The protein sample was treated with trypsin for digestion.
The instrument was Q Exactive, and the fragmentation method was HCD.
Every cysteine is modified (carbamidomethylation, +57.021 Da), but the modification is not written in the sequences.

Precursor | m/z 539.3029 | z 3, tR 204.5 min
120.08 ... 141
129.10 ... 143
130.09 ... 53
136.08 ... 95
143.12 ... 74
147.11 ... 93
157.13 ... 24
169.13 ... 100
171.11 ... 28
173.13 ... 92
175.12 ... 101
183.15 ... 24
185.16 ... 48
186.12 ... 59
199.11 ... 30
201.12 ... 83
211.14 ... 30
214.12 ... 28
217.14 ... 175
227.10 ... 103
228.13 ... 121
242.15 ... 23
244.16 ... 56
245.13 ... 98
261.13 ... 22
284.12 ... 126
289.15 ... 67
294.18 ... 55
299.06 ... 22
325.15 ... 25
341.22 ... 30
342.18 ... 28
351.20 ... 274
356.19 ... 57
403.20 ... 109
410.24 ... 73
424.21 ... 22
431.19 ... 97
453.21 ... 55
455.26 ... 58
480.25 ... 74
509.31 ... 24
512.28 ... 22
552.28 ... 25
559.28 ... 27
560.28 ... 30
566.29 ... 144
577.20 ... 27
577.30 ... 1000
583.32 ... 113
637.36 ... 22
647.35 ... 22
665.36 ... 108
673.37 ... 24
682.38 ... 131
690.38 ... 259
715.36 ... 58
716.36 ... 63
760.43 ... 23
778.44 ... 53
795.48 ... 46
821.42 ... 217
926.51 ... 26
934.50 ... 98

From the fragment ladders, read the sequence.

Taking the precursor at m/z 539.3029 with its charge of 3+, we get a neutral mass of 1614.887 Da.

We read the y series from the C-terminus, starting from water plus a proton (19.018):
y1 147.11: +128.09 = K
y2 294.18: +147.07 = F
y3 351.20: +57.02 = G
y4 480.25: +129.05 = E
y5 577.30: +97.05 = P
y6 690.38: +113.08 = L/I
y7 821.42: +131.04 = M
y8 934.50: +113.08 = L/I
Delta mass, final y ion to intact peptide (MH+): 681.39 = a gap, not read here

b ladder, starting at 1.007 for a proton, read from the N-terminus:
b 242.15: +241.14 = a gap that could be L/I + Q
b 356.19: +114.04 = N
b 455.26: +99.07 = V
b 512.28: +57.02 = G
b 583.32: +71.04 = A
b 682.38: +99.06 = V
b 795.48: +113.10 = L/I
b 926.51: +131.03 = M

These singly charged ions give only part of the sequence: <241.14>NVGAVLMLPEGFK. L is written for L/I.

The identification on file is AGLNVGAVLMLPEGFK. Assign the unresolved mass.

AGL accounts for the 241.14 gap (calc. 241.143).
Total: 1614.880 Da calculated, 1614.887 Da from the precursor.

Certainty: 99%
Marked peaks:
F immonium 120.08
y1-18 129.10
y1-17 130.09
GL-28 internal 143.12
y1 147.11
GL internal 171.11
LP-28 internal 183.15
NV-28 internal 186.12
PE-28 internal 199.11
LP internal 211.14
NV internal 214.12
LM-28 internal 217.14
PE internal 227.10
LN internal 228.13
b3 242.15
LM internal 245.13
PEG internal 284.12
y5(2+) 289.15
y2 294.18
GAVL internal 341.22
NVGA internal 342.18
y3 351.20
b4 356.19
PEGF internal 431.19
b5 455.26
y4 480.25
b6 512.28
y5-18 559.28
y5-17 560.28
b7-17 566.29
y5 577.30
b7 583.32
b8-17 665.36
b8 682.38
y6 690.38
b9-17 778.44
b9 795.48
y7 821.42
b10 926.51
y8 934.50